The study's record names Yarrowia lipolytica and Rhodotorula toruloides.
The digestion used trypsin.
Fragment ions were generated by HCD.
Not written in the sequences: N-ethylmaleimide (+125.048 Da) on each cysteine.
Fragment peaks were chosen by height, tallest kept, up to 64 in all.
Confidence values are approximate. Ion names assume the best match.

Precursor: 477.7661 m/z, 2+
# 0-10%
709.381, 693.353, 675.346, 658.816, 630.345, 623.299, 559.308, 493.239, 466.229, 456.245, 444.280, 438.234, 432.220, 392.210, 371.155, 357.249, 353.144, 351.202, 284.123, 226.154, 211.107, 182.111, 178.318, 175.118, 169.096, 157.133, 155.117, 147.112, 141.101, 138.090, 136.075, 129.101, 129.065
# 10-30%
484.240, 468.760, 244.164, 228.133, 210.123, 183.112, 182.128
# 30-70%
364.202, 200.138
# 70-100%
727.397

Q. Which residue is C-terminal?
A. K, that is, lysine.

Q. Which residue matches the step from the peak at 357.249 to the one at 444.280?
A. Delta = 87.031; match: serine (S) (residue mass 87.032).

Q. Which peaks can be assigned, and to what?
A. y1-H2O = 129.101 | PA-CO internal = 141.101 | y1 = 147.112 | PA internal = 169.096 | a2 = 200.138 | b2-H2O = 210.123 | b2-NH3 = 211.107 | y2-H2O = 226.154 | b2 = 228.133 | y2 = 244.164 | PAD internal = 284.123 | y3 = 357.249 | y7++ = 364.202 | PADS internal = 371.155 | y4 = 444.280 | p-H2O++ = 468.760 | PADSL internal = 484.240 | b5-H2O = 493.239 | y5 = 559.308 | y6 = 630.345 | b7-H2O = 693.353 | y7-H2O = 709.381 | y7 = 727.397

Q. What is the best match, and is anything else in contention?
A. QVPADSLPK - 0.99